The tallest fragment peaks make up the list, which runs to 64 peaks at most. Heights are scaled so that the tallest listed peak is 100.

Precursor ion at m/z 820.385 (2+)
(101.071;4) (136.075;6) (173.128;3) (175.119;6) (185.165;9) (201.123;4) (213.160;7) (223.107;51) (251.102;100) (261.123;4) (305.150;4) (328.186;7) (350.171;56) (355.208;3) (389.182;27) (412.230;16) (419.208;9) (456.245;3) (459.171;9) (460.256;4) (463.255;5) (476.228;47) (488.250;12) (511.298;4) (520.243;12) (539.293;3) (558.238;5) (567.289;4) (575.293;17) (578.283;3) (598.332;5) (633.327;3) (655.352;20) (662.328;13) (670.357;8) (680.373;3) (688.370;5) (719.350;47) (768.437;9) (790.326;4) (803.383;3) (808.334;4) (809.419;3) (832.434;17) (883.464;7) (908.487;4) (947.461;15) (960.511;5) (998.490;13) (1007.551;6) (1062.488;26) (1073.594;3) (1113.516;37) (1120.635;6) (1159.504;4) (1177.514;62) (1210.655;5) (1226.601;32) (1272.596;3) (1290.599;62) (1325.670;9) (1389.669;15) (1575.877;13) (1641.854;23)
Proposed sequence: SYVLDDDLGSVGPM(+15.99)R, probability 99%
PTMs: oxidation on M14
Theoretical neutral mass: 1638.7559 Da
Intensity explained: 81%
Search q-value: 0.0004
Residues whose order the peaks leave open: S1-Y2, P13-M14
Fragment matches:
ion	m/z
y1+	175.119
y3+	419.208
y4+	476.228
y5+	575.293
y6+	662.328
y7+	719.350
y8+	832.434
y9+	947.461
y10+	1062.488
y11+	1177.514
y12+	1290.599
y13+	1389.669
b2+	251.102
b3+	350.171
b4+	463.255
b5+	578.283
b7+	808.334
y3-CH4SO+	355.208
y4-CH4SO+	412.230
y5-CH4SO+	511.298
y6-CH4SO+	598.332
y7-CH4SO+	655.352
y8-CH4SO+	768.437
y9-CH4SO+	883.464
y10-CH4SO+	998.490
y11-CH4SO+	1113.516
y11-H2O+	1159.504
y12-CH4SO+	1226.601
y12-H2O+	1272.596
y13-CH4SO+	1325.670
b7-H2O+	790.326
a2+	223.107
int VL-CO	185.165
int VL	213.160
int VLD	328.186
int LDDD	459.171
immonium Y	136.075

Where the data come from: Sample from Nicotiana benthamiana. Sample details: material: leaf nuclear fractions and isolated Cajal bodies; extract: fluorescence-activated sorted nuclei and particles, crosslink reversed; method: label-free, Orbitrap Exploris 480, top20 HCD; pooled peak list. Enzyme: trypsin. Multiply charged fragments may be listed at their singly charged m/z, since the data were charge-deconvoluted.